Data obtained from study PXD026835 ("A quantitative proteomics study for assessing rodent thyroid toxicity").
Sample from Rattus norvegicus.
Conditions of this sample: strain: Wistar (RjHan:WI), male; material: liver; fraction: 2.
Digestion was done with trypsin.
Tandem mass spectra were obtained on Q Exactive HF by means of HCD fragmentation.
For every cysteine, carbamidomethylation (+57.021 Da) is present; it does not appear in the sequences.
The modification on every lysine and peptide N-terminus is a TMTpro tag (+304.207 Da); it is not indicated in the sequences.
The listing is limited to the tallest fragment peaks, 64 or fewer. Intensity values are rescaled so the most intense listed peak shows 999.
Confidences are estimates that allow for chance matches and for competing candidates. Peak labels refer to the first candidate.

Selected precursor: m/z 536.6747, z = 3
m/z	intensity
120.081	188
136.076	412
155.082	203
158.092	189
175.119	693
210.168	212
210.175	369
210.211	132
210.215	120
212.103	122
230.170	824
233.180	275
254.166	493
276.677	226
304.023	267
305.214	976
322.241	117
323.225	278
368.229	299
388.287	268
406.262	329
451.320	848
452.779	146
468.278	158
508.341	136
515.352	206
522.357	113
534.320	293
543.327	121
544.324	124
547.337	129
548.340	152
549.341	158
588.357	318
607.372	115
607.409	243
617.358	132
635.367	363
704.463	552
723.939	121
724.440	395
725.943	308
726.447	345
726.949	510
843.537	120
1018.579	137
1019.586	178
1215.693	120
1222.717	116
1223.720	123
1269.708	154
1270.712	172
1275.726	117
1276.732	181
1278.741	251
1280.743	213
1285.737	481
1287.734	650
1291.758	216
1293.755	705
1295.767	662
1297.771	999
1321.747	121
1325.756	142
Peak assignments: 451.320: y1 +K | 704.463: y3 +RP | 406.262: b1 +T | 305.214: intact tag
ID: TVQIASRPK
Assignment confidence: 45%
Next best: another sequence or form 55%
Precursor neutral mass: 1607.002 Da